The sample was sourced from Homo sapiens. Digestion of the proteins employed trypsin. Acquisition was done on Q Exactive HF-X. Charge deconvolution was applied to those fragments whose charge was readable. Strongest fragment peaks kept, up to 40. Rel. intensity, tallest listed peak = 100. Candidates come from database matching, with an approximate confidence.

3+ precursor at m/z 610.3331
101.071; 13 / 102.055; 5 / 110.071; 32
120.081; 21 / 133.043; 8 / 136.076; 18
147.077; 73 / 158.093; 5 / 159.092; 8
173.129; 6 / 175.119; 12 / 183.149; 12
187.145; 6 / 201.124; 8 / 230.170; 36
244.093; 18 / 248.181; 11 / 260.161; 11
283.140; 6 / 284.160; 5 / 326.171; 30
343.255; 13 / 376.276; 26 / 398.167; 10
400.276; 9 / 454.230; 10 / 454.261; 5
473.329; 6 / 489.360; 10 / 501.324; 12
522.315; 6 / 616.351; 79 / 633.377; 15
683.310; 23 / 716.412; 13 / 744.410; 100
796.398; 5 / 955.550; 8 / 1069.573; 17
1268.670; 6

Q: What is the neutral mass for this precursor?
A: The neutral mass is 1827.977 Da, from (m/z − 1.00728) × 3.

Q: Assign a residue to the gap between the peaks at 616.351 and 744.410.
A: The residue matching the gap of 128.059 is glutamine (Q), residue mass 128.059.

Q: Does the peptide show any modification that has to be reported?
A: Yes, the peptide has a TMT 6/10/11-plex tag on the N-terminus.

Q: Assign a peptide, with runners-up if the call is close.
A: (tmt)-LGTDQPLDQATISLQ
Conf.: 99%

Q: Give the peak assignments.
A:
y1+ +Q	147.077
y2+ +L	260.161
b1+ +(tmt)-L	343.255
b2+ +G	400.276
b3+ +T	501.324
b4+ +D	616.351
b5+ +Q	744.410
b8+ +PLD	1069.573
b10+ +QA	1268.670
a3+	473.329
a5+	716.412
internal IS-CO	173.129
internal IS	201.124
internal DQ	244.093
internal PLD	326.171
internal DQPL	454.230
immonium Q	101.071
tag ion	230.170